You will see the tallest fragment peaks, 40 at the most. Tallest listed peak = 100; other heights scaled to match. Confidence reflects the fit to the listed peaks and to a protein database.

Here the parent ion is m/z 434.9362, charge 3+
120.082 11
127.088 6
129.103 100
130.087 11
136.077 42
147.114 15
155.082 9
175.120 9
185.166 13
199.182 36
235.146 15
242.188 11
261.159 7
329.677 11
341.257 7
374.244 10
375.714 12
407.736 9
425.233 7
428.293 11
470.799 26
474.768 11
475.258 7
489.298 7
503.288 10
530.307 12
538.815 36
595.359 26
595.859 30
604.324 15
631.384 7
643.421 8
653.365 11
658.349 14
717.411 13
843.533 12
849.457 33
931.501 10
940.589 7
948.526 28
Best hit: ILKVSMKELNK
Posterior probability: 99%
Modifications: none | Chemical formula: C58H107N15O16S | Calculated monoisotopic mass: 1301.7741 Da | Intensity explained: 60% | Bonds covered: 9 of 10 | Protein's organism: Homo sapiens | Neutral mass: 1301.787 Da
Peaks accounted for: 129.103 [y(1)-H2O], 199.182 [a(2)], 538.815 [y(9)^2], 849.457 [y(7)], 595.859 [y(10)^2 iso1], 948.526 [y(8)], 595.359 [y(10)^2], 147.114 [y(1)], 530.307 [y(9)-NH3^2], 130.087 [y(1)-NH3], 428.293 [internal-LKVS], 474.768 [y(8)^2], 374.244 [y(3)], 503.288 [y(4)], 931.501 [y(8)-NH3], 341.257 [internal-LKV], 631.384 [y(5)], 261.159 [y(2)], 425.233 [y(7)^2]

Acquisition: Species sampled: Homo sapiens. Peptides were generated by digestion with trypsin. Tandem mass spectra were obtained by HCD.